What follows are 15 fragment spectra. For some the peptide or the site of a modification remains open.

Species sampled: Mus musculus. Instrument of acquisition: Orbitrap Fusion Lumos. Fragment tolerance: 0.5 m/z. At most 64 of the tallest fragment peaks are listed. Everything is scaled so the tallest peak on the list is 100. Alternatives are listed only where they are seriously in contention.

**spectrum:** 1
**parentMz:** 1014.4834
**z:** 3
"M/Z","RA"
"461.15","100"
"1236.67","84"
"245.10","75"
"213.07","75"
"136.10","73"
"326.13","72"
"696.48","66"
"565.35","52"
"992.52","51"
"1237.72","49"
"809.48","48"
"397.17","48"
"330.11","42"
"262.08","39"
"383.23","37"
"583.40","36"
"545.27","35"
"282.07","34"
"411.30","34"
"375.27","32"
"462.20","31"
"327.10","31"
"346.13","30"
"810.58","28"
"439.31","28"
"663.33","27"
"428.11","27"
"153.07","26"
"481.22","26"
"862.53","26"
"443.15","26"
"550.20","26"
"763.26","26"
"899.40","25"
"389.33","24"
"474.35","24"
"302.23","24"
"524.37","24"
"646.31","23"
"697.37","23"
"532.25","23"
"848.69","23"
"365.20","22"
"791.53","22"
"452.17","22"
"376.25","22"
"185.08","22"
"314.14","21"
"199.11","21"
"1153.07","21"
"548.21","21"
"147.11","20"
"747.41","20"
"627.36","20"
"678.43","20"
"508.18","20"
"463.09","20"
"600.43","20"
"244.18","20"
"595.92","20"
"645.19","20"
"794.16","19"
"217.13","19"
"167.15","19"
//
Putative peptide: S[Phospho]PDTSLLLPDLLPM[Oxidation]TDPFGSTSDAVIDK
Confidence: likely
Next best: SPDT[Phospho]SLLLPDLLPM[Oxidation]TDPFGSTSDAVIDK, long shot; SPDTS[Phospho]LLLPDLLPM[Oxidation]TDPFGSTSDAVIDK, long shot
The doubt is over which residue is modified.
Source protein: AP2-associated protein kinase 1 (Aak1, Q3UHJ0)
Fragment annotation, taking the likeliest candidate: y1 (147.11); y2 (262.08); y3 (375.27); y4 (474.35); y5 (545.27); y7 (747.41); y10 (992.52); y12 (1236.67); b4 (481.22); y2-H2O (244.18); y2-NH3 (245.10); y15-H2O^2 (791.53); b2-H3PO4 (167.15); b3-H3PO4 (282.07); b4-H3PO4 (383.23); b5-H2O (550.20); b6-H2O (663.33); b8-H3PO4 (809.48); b8-H3PO4 isotope (810.58)

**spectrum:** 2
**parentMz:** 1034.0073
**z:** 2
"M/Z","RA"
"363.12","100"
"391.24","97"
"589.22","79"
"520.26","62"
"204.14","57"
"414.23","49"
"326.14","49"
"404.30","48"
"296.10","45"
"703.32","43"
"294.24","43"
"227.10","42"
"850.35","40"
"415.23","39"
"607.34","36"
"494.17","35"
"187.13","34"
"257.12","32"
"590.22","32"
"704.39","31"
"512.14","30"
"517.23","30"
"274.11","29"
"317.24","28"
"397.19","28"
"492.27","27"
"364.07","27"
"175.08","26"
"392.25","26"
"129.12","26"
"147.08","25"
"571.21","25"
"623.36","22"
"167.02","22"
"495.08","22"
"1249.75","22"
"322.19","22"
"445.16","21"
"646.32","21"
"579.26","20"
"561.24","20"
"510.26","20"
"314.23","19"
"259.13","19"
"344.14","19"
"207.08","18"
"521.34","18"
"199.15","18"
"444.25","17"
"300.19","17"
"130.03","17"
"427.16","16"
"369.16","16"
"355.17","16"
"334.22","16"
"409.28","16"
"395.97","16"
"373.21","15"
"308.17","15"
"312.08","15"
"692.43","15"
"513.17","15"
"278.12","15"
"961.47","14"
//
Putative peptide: [Ammonia-loss]-QLS[Phospho]PESLGTLQFGELSLGK
Confidence: toss-up
Next best: [Ammonia-loss]-QLSPES[Phospho]LGTLQFGELSLGK, toss-up; [Ammonia-loss]-QLSPESLGT[Phospho]LQFGELSLGK, long shot
The doubt is over which residue is modified.
Source protein: Microtubule-associated protein 1A (Map1a, Q9QYR6)
Fragment annotation, taking the likeliest candidate: y1 (147.08); y2 (204.14); y3 (317.24); y4 (404.30); y5 (517.23); y6 (646.32); y7 (703.32); y8 (850.35); y12 (1249.75); y1-H2O (129.12); y3-NH3 (300.19); y9-NH3 (961.47); b2-H2O (207.08); b3-H3PO4 (294.24); b4-H3PO4 (391.24); b5-H3PO4 (520.26); b6-H3PO4 (607.34); b5-H3PO4 isotope (521.34)

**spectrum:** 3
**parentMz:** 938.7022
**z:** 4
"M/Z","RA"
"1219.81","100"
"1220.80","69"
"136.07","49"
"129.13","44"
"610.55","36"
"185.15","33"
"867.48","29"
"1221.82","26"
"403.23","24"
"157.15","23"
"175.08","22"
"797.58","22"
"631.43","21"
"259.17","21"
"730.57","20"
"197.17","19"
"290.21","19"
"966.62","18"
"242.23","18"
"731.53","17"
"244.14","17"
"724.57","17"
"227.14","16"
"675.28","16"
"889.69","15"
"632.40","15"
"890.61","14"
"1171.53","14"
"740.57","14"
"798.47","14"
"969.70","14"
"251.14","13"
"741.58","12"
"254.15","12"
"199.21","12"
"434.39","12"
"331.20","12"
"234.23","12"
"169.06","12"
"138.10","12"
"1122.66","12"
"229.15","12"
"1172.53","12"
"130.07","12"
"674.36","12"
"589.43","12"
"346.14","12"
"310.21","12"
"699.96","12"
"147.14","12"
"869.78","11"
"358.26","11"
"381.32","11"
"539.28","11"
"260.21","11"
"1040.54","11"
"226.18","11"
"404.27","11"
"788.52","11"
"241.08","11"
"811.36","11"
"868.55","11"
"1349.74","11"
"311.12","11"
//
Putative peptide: no confident match

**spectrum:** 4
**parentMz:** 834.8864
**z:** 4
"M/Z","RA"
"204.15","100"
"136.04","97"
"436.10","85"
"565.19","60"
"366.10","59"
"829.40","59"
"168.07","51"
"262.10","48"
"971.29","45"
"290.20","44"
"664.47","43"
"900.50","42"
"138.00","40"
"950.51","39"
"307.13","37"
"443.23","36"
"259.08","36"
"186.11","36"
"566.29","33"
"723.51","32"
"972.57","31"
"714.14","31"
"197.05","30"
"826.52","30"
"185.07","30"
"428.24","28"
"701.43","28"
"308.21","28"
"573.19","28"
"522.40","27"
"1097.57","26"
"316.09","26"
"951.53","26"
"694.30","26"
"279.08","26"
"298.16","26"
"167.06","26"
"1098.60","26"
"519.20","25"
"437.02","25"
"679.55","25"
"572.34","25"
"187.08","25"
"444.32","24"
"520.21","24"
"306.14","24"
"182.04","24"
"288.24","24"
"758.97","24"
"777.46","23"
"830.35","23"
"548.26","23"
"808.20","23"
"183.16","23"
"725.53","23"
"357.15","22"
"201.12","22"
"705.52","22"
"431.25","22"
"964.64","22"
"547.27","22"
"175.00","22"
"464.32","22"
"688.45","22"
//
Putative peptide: not identified

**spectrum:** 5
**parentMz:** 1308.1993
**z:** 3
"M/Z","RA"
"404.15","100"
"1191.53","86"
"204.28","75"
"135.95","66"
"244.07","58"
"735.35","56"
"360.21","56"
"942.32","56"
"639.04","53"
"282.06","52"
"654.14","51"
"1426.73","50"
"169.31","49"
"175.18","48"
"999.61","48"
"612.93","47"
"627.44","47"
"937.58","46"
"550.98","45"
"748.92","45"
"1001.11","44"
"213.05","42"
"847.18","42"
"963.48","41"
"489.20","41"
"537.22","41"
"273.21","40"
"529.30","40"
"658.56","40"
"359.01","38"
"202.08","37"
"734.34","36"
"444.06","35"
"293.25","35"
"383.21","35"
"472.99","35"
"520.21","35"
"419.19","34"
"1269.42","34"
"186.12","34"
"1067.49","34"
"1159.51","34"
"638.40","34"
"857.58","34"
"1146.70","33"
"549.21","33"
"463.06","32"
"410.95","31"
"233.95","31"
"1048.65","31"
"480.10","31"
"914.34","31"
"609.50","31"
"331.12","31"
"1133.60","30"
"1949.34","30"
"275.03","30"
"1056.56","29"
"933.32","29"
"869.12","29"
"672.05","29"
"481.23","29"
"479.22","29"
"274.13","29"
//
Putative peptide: unidentified

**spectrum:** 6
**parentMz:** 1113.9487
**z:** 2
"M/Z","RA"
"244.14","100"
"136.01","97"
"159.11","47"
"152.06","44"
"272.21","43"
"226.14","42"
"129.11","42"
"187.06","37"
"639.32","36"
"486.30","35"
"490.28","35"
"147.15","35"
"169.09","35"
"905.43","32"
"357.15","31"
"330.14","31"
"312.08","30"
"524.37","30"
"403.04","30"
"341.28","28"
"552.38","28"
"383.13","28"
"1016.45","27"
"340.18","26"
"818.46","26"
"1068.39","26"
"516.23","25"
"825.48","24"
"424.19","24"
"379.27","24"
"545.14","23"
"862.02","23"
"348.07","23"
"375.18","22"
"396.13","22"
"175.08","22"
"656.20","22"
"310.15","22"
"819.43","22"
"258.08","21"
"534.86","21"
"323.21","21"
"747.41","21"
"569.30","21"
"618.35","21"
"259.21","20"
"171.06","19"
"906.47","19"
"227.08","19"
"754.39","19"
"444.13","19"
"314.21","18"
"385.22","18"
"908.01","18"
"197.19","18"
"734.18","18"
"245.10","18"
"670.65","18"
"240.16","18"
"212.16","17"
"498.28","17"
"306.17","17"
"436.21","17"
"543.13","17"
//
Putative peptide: SVASNQS[Phospho]EM[Oxidation]EYSSLQDMPK
Confidence: likely
Next best: SVAS[Phospho]NQSEM[Oxidation]EYSSLQDMPK, long shot; S[Phospho]VASNQSEM[Oxidation]EYSSLQDMPK, long shot
The doubt is over which residue is modified.
Source protein: Cell cycle and apoptosis regulator protein 2 (Ccar2, Q8VDP4)
Fragment annotation, taking the likeliest candidate: y1 (147.15); y2 (244.14); y3 (375.18); y4 (490.28); y5 (618.35); y7 (818.46); y8 (905.43); y9 (1068.39); y9^2 (534.86); b2 (187.06); b3 (258.08); b7 (754.39); y1-H2O (129.11); y2-H2O (226.14); y3-H2O (357.15); b2-H2O (169.09); b3-H2O (240.16); b6-H2O (569.30); a2 (159.11); immonium Y (136.01); y8 isotope (906.47)

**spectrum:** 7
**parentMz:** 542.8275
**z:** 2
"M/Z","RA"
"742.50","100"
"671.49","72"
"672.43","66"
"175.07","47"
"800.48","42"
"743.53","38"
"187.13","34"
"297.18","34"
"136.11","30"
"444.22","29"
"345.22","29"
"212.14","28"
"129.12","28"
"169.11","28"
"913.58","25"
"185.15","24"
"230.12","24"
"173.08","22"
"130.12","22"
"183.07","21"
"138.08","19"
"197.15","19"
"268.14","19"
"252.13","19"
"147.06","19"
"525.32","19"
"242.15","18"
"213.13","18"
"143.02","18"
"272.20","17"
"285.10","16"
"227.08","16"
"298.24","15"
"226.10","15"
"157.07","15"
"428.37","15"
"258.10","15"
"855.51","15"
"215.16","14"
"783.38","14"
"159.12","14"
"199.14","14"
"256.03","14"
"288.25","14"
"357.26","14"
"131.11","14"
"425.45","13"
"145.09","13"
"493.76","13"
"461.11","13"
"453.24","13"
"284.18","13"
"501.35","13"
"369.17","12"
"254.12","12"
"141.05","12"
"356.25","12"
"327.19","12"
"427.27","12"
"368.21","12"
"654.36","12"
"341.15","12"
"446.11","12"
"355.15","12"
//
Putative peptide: LVNSGK[Acetyl]VK[Acetyl]R
Confidence: near certain
PTMs: acetylation on K6 and acetylation on K8 | Theoretical neutral mass: 1083.6400 Da | Error: +0.4 ppm | Share of listed intensity explained: 18% | Cleavages seen: 5 of 8 | Source protein: Frizzled-4 (Fzd4, Q61088) | Order taken from the database: L1-N3, G5-K6
Fragment annotation: y1 (175.07); y2 (345.22); y3 (444.22); y5 (671.49); b3 (327.19); y1-H2O (157.07); y3-NH3 (427.27); b5-H2O (453.24); a2 (185.15)

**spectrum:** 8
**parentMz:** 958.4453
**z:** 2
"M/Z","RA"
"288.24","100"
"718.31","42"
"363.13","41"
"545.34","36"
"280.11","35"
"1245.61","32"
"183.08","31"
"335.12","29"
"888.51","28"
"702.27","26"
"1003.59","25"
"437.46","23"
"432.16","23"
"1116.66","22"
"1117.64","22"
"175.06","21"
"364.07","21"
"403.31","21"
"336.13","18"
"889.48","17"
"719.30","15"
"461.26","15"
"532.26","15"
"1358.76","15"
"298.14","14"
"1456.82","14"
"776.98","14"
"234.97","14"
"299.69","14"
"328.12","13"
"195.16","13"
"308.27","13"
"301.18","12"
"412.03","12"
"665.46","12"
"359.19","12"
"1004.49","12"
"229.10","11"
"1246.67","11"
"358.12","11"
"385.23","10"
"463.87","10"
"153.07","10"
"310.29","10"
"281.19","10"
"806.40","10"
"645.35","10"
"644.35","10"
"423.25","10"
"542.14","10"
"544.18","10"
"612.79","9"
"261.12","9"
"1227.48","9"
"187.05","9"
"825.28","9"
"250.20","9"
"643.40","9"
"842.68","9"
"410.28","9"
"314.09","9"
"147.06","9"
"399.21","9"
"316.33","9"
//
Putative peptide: [Ammonia-loss]-QAT[Phospho]PPIELDAVWEDIR
Confidence: near certain
PTMs: ammonia loss on the N-terminus and phosphorylation on T3 | Theoretical neutral mass: 1914.8765 Da | Error: -0.2 ppm | Share of listed intensity explained: 45% | Cleavages seen: 13 of 15 | Source protein: Pre-mRNA-processing factor 40 homolog A (Prpf40a, Q9R1C7) | Order taken from the database: Q1-A2, A10-V11
Fragment annotation: y1 (175.06); y2 (288.24); y3 (403.31); y4 (532.26); y5 (718.31); y7 (888.51); y8 (1003.59); y9 (1116.66); y10 (1245.61); y11 (1358.76); y13^2 (776.98); b2 (183.08); b4 (461.26); y3-H2O (385.23); b4-H3PO4 (363.13); a6 (643.40); y5 isotope (719.30); y7 isotope (889.48); y8 isotope (1004.49); y10 isotope (1246.67)

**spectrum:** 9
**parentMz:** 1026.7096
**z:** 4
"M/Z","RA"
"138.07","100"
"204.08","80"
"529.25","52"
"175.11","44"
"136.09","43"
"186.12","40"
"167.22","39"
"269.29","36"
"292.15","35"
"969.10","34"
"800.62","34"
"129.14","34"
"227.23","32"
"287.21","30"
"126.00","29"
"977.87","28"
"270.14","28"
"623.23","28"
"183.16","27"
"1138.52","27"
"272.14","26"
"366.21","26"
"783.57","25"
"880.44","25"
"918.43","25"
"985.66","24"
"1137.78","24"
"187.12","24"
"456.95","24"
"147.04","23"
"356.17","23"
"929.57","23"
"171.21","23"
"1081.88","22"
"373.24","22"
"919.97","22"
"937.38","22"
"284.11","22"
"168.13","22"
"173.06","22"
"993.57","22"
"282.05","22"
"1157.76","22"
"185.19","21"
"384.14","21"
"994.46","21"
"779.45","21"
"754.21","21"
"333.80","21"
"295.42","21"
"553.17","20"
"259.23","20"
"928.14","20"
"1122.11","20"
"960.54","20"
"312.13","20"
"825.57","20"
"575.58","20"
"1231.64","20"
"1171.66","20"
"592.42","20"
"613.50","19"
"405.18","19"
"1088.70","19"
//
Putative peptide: no confident match

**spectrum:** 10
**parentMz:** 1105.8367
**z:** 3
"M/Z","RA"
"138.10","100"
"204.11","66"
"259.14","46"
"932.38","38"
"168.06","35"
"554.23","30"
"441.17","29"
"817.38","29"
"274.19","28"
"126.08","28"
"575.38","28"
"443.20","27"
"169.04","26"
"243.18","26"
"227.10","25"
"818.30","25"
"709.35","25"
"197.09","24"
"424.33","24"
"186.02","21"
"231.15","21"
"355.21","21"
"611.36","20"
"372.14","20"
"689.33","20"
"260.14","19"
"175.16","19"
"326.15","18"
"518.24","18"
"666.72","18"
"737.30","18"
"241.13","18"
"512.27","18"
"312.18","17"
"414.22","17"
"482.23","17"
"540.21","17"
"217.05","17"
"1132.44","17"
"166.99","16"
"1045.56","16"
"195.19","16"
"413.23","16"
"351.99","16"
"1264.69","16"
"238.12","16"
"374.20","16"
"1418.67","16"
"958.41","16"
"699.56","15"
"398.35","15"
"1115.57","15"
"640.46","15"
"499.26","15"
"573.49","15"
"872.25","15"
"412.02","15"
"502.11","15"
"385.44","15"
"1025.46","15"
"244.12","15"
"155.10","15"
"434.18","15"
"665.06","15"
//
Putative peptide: unknown

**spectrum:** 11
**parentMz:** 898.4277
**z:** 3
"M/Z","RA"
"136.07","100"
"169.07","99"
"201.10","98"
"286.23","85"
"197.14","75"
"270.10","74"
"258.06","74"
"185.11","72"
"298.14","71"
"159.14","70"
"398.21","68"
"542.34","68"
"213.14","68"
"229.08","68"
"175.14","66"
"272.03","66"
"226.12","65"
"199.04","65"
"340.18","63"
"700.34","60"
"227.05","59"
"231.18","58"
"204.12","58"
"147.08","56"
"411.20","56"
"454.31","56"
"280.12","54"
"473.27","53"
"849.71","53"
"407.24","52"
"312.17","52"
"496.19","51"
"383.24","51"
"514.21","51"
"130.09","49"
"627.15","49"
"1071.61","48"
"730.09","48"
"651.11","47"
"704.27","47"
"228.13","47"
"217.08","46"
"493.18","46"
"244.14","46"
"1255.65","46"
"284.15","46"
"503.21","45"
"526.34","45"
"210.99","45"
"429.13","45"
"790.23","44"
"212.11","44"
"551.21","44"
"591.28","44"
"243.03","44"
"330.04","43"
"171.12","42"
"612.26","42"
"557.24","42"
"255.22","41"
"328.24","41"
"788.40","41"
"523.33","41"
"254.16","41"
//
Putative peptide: no reliable match

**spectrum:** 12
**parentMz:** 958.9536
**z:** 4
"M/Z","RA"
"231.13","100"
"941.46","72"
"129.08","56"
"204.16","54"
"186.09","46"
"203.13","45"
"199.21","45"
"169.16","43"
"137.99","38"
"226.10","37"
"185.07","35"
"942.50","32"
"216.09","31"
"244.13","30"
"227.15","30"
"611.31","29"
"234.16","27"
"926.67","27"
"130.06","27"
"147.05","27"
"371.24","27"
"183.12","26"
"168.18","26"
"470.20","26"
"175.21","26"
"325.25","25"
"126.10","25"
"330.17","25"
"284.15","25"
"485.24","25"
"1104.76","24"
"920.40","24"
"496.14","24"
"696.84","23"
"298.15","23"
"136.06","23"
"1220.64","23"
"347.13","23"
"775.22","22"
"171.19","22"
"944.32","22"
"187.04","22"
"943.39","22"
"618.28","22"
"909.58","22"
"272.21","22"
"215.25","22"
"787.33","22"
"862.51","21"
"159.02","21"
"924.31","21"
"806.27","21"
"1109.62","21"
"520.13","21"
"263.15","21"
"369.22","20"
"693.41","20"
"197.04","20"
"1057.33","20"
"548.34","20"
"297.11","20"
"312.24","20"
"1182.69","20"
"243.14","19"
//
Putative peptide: no reliable match

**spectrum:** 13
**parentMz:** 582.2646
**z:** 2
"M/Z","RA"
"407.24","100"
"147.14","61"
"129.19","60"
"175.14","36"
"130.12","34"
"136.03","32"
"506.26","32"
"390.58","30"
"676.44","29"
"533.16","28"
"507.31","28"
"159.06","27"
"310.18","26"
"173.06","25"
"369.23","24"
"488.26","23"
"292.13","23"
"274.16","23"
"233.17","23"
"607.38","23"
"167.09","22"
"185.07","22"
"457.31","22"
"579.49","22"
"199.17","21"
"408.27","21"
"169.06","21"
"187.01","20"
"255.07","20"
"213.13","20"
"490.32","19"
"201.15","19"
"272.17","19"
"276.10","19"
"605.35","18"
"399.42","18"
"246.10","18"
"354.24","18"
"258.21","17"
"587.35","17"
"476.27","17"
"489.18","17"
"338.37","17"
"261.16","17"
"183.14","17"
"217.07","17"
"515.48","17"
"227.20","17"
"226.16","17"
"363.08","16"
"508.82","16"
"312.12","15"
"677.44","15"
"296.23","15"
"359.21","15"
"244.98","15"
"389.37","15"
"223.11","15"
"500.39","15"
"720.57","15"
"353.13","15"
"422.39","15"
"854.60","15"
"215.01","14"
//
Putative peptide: no reliable match

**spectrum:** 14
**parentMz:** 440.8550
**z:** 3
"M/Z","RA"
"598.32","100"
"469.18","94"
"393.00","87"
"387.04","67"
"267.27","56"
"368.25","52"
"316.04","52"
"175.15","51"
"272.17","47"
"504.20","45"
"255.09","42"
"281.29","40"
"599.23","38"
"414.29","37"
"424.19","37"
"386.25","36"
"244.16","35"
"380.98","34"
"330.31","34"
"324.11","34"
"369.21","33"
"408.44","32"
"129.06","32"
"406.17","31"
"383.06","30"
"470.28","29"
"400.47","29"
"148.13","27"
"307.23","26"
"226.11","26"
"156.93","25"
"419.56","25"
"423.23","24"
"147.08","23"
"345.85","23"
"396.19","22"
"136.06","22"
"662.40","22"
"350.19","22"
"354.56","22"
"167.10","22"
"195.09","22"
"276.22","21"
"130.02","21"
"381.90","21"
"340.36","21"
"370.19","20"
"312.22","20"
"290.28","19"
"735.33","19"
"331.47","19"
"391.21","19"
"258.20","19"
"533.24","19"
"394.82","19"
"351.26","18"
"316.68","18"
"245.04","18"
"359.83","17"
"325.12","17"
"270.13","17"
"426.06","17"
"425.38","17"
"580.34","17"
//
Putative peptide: RS[Phospho]PTHEM[Oxidation]NPR
Confidence: likely
Next best: RSPT[Phospho]HEM[Oxidation]NPR, long shot
The doubt is over which residue is modified.
Source protein: Opalin (Opalin, Q7M750)
Fragment annotation, taking the likeliest candidate: y1 (175.15); y2 (272.17); y3 (386.25); y4 (533.24); y5 (662.40); y6^2 (400.47); b2 (324.11); b5^2 (330.31); b6^2 (394.82); y3-H2O (368.25); b2-H3PO4 (226.11); b4-H3PO4 (424.19); b5-H3PO4^2 (281.29); b6-H3PO4^2 (345.85); a1 (129.06); y6^3 or y4^2 (267.27); parent-H3PO4^3 (408.44)

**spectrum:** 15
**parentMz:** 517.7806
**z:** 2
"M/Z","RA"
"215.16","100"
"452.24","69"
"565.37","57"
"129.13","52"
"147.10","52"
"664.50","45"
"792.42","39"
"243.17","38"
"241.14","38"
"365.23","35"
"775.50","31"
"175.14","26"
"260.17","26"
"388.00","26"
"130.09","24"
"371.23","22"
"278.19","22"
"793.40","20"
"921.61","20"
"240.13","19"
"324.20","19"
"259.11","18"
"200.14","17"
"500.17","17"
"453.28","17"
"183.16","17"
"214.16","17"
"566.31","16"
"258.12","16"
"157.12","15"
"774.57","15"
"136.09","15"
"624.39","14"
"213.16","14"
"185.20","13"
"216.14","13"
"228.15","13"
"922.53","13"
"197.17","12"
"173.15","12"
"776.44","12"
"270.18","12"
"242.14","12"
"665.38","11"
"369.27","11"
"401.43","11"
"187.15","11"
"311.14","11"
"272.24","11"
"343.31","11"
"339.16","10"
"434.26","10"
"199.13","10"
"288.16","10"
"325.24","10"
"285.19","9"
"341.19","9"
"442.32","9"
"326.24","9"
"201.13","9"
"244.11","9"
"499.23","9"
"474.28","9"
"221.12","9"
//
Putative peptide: EAAVM[Oxidation]KEIK
Confidence: toss-up
Next best: LQEM[Oxidation]EKLK, long shot
Different peptides fit this precursor.
Fragment annotation, taking the likeliest candidate: y1 (147.10); y2 (260.17); y5 (664.50); b3 (272.24); b4 (371.23); b7 (775.50); y1-H2O (129.13); b2-H2O (183.16); a2 (173.15); y5 isotope (665.38); b7 isotope (776.44)